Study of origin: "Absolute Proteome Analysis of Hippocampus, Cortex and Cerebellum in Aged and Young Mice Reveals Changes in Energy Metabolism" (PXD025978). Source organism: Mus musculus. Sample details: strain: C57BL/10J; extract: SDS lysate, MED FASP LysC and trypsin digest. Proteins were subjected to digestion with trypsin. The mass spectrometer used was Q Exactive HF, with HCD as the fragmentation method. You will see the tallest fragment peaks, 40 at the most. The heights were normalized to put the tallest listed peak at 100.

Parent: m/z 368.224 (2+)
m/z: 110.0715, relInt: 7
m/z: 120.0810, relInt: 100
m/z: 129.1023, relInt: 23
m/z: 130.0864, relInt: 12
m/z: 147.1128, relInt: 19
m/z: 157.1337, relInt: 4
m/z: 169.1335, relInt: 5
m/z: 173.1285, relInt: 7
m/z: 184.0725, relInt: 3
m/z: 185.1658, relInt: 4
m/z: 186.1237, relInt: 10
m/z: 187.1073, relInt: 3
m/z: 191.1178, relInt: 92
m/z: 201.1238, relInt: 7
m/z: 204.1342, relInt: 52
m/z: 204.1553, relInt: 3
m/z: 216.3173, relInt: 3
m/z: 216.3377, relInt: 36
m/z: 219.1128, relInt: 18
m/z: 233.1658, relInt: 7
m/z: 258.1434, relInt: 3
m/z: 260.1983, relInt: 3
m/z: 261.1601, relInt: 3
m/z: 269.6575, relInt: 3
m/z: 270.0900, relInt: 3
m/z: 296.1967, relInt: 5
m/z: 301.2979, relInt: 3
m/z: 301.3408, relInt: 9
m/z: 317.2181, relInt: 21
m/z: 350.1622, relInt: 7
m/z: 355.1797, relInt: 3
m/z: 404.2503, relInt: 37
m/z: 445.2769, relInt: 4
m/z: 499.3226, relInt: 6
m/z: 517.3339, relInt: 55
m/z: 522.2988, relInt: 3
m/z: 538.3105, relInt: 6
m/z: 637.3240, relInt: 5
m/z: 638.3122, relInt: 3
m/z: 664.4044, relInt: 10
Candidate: AFLSLGK (high)
PTMs: none
Molecular formula: C35H58N8O9
Calculated mass: 734.4327 Da
Cleavages seen: 6 of 6
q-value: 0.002
Protein match: Teneurin-3 (Tenm3, Q9WTS6)
Residues: 2479-2485
Organism: Mus musculus
Precursor neutral mass: 734.433 Da
Order taken from the database: none
Identified fragments: Imm-F 120.0810, a2 191.1178, y5 517.3339, y2 204.1342, y4 404.2503, y1-H2O 129.1023, y3 317.2181, y1 147.1128, b2 219.1128, y1-NH3 130.0864, y2-H2O 186.1237, y6 664.4044, internal-FL-CO 233.1658, internal-LS-CO 173.1285, internal-LS 201.1238, y5-H2O 499.3226, internal-FL 261.1601, y2-NH3 187.1073, internal-SLG 258.1434